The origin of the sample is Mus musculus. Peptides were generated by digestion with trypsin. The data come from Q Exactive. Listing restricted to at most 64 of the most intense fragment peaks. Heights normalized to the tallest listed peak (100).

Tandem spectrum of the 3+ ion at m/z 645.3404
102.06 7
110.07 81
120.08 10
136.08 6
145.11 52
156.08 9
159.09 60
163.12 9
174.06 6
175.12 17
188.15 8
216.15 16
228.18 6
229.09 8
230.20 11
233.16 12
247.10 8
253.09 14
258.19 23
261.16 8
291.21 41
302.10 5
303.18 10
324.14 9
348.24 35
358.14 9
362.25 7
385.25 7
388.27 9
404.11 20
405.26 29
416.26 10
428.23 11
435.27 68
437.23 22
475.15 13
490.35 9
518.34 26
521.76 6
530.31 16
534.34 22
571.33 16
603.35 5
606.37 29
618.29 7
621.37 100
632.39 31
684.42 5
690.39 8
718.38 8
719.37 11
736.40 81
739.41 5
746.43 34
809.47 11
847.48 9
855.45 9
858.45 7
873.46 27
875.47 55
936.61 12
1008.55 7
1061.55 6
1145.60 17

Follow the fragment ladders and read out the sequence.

Neutral mass 1932.999 Da (precursor m/z 645.3404, 3+).

Starting from water plus a proton (19.018), the y series reads from the C-terminus:
y1 291.21: +272.19 = K(+144.10)
y2 348.24: +57.03 = G
y3 435.27: +87.03 = S
y4 534.34: +99.07 = V
y5 621.37: +87.03 = S
y6 736.40: +115.03 = perhaps D
y7 873.46: +137.06 = H
Step from the last y ion to MH+: 1060.55 = a gap, not read here

b ladder, starting at 1.007 for a proton, read from the N-terminus:
b1 258.19: +257.18 = L/I with the terminal +144.10
b2 405.26: +147.07 = F
b3 518.34: +113.08 = L/I
b4 632.39: +114.05 = N
b5 746.43: +114.04 = N
b6 875.47: +129.04 = E
b7 1061.55: +186.08 = W

That gives [iTRAQ4plex]-LFLNNEWH<115.03>SVSGK[iTRAQ4plex]; these steps do not settle the rest. L is written for L/I.

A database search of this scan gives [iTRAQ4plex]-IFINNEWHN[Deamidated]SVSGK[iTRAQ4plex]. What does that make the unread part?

N[Deamidated] accounts for the 115.03 gap (calc. 115.027).
Total: 1932.994 Da calculated, 1932.999 Da from the precursor.

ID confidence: 0.99
What each peak is: y1 291.21, y2 348.24, y3 435.27, y4 534.34, y5 621.37, y6 736.40, y7 873.46, y7++ 437.23, b1 258.19, b2 405.26, b3 518.34, b4 632.39, b5 746.43, b6 875.47, b7 1061.55, y5-H2O 603.35, y6-H2O 718.38, y6-NH3 719.37, y7-H2O 855.45, y7-H2O++ 428.23, y8-NH3++ 521.76, b6-NH3 858.45, a1 230.20, a3 490.35, a6 847.48, internal-NN 229.09, internal-FI-CO 233.16, internal-HN[Deamidated] 253.09, internal-FI 261.16, internal-WH 324.14, internal-NNE 358.14, immonium E 102.06, immonium H 110.07, immonium F 120.08, immonium W 159.09, whole tag 145.11